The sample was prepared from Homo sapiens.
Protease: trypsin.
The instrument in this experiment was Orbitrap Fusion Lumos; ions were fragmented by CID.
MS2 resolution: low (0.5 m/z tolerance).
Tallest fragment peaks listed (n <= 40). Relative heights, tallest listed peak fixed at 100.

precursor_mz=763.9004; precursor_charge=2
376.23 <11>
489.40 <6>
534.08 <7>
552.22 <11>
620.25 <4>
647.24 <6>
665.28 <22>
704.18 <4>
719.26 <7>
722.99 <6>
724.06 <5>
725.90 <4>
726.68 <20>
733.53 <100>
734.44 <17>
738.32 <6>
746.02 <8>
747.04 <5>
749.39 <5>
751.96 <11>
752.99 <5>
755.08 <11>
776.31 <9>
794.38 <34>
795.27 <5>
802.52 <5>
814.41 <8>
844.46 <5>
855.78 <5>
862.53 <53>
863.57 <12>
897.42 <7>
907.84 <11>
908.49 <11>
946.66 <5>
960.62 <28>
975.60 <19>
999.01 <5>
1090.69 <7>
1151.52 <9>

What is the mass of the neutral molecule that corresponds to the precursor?
That works out to 1525.786 Da: (m/z − 1.00728) × 2.

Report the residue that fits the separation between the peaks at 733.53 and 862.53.
Spacing 129.00 -> glutamate (E), residue mass 129.04.

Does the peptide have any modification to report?
Yes (a TMT 6/10/11-plex tag on K11).

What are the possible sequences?
1) YSDADIEPFLK[TMT6plex] 0.99

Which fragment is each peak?
733.53: y4 | 862.53: y5 | 794.38: b7 | 665.28: b6 | 975.60: y6 | 734.44: y4 13C | 863.57: y5 13C | 552.22: b5 | 376.23: y1 | 755.08: p-H2O 2+ | 776.31: b7-H2O | 1151.52: b10 | 1090.69: y7 | 489.40: y2 | 647.24: b6-H2O | 844.46: y5-H2O | 795.27: b7 13C

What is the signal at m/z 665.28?
What appears at m/z 665.28 is b6, namely the first 6 residues (YSDADI), charge 1+.